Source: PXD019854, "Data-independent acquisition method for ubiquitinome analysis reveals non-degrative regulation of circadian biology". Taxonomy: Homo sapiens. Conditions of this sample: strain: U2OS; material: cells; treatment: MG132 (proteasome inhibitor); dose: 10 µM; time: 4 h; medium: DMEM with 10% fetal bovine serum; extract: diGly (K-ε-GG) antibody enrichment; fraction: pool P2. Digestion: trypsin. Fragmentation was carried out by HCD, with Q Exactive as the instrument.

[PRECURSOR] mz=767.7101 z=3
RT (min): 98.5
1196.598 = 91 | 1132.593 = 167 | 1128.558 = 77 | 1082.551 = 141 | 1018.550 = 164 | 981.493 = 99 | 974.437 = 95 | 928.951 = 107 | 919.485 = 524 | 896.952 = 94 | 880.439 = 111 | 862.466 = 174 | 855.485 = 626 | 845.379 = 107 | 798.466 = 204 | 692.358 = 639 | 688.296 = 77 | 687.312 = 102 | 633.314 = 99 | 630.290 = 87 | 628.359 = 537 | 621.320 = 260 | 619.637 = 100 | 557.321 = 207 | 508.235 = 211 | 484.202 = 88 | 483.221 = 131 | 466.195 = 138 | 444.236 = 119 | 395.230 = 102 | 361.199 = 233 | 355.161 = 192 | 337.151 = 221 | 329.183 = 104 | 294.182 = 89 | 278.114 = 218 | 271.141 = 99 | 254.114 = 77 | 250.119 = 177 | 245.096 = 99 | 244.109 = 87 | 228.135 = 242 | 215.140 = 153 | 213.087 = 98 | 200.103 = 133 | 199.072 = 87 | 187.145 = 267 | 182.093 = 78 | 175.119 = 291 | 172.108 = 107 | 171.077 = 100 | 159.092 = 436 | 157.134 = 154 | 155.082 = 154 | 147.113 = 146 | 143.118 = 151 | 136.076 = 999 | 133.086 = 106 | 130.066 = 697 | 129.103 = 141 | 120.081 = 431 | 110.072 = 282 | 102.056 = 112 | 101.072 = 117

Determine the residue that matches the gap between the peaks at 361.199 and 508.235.
With a residue mass of 147.035, methionine (M) with oxidation matches the gap of 147.036.

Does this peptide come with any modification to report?
Yes, namely oxidation on M18.

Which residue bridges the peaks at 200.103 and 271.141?
The two peaks differ by 71.038; this matches alanine (A), residue mass 71.037.

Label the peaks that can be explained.
101.07 is a1; 102.06 is imm(E); 120.08 is imm(F); 136.08 is imm(Y); 159.09 is imm(W); 172.11 is a2; 175.12 is y1; 182.09 is b2-H2O; 187.15 is internal TL-CO; 200.10 is b2; 215.14 is internal TL; 228.14 is internal LN; 244.11 is internal GW; 250.12 is internal NY-CO; 254.11 is b3-NH3; 271.14 is b3; 278.11 is internal NY; 329.18 is internal TLN; 355.16 is b4-NH3; 361.20 is y2; 444.24 is y3-CH4SO; 483.22 is b5-H2O; 484.20 is b5-NH3; 508.24 is y3; 557.32 is y4-CH4SO; 621.32 is y4; 628.36 is y5-CH4SO; 630.29 is b6-H2O; 687.31 is b7-H2O; 688.30 is b7-NH3; 692.36 is y5; 798.47 is y7-CH4SO; 855.49 is y8-CH4SO; 862.47 is y7; 919.49 is y8; 974.44 is b9-H2O; 1018.55 is y9-CH4SO; 1082.55 is y9; 1132.59 is y10-CH4SO; 1196.60 is y10

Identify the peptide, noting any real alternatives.
QAATEFGWTLNYGGIALM(+15.99)WR
ID confidence: 0.99
Runners-up: none
Probable co-eluting peptide: ESDDPM(+15.99)AYIHFTAEGEVTFK, charge 3, m/z 768.35; its peaks: 147.11 is y1; 294.18 is y2; 395.23 is y3; 880.44 is y8; 981.49 is y9; 1128.56 is y10